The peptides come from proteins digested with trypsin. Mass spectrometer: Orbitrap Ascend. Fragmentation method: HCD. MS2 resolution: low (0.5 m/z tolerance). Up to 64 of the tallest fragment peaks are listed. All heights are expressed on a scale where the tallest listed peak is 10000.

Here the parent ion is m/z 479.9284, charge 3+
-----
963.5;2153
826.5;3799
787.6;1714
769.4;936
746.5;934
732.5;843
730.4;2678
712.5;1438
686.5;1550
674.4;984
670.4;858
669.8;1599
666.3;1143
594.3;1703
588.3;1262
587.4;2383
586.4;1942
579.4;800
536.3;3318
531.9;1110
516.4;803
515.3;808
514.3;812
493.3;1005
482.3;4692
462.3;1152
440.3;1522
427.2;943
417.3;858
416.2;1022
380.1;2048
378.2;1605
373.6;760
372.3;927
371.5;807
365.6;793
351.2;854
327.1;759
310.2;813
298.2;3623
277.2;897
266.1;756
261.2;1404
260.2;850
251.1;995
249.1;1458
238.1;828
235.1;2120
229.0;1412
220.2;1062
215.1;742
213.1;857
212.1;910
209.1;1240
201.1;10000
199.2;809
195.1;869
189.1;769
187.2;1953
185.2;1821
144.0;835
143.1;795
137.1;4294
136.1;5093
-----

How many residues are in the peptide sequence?
Length: 12 residues.

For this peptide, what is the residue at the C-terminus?
It is arginine (R).

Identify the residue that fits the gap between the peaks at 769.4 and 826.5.
That is a gap of 57.1, so it matches glycine (G) (residue mass 57.0).

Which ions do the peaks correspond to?
185.2 [y1]; 298.2 [y2]; 670.4 [y5]; 769.4 [y6]; 826.5 [y7]; 963.5 [y8]; 482.3 [y8++]; 531.9 [y9++]; 136.1 [immonium Y]

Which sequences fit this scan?
VYIVHGVQEDLR(+10.01)
Reliability: almost certain
Next best: none in contention

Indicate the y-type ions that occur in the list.
y1, y2, y5, y6, y7, y8 and y9.